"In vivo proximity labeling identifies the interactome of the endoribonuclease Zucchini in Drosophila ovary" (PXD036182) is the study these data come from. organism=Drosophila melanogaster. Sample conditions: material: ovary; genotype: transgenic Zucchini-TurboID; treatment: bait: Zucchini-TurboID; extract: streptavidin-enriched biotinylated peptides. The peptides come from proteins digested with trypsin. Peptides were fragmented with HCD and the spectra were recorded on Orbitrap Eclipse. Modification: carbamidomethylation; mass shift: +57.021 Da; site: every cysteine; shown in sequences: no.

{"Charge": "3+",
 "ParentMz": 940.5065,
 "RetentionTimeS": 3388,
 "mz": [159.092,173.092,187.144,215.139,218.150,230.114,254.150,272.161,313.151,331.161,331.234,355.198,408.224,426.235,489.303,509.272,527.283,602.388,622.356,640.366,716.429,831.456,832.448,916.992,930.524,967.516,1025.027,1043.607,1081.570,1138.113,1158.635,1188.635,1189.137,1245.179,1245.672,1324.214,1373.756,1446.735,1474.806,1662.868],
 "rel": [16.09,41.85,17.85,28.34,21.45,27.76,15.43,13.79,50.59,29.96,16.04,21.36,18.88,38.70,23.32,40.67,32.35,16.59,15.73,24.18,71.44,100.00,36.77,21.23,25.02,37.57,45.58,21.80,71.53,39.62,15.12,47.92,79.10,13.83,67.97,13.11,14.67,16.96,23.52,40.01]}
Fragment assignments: 218.150 y2 +AK, 331.234 y3 +I, 489.303 y5 +GT, 602.388 y6 +L, 716.429 y7 +N, 831.456 y8 +N(deam), 930.524 y9 +V, 1043.607 y10 +L, 1158.635 y11 +D, 1245.672 y12 +S, 1373.756 y13 +K, 1474.806 y14 +T, 1662.868 y16 +GM, 916.992 y18(2+) +GI, 967.516 y19(2+) +T, 1025.027 y20(2+) +D, 1081.570 y21(2+) +I, 1138.113 y22(2+) +I, 1188.635 y23(2+) +T, 1245.179 y24(2+) +L, 1324.214 y26(2+) +GT, 173.092 b2 +TA, 230.114 b3 +G, 331.161 b4 +T, 313.151 b4-18, 426.235 b5-18, 527.283 b6-18, 640.366 b7-18, 187.144 internal-TL-28, 215.139 internal-TL, 254.150 internal-GTL-18, 272.161 internal-GTL, 1189.137 y23(2+)+i
Putative peptide: TAGTLTIIDTGIGMTKSDLVN(deam)NLGTIAK
Chance of being right: 95%
Not ruled out: TAGTLTIIDTGIGMTKSDLVNN(deam)LGTIAK, probability 5%
Intensity explained: 87%
Backbone bonds with an ion: 22 of 27
Protein match: Heat shock protein 83 (Hsp83, P02828)
Taxon: Drosophila melanogaster
Stretches of unproven order: T1-A2, G11-I12, G13-M14, G24-T25, A27-K28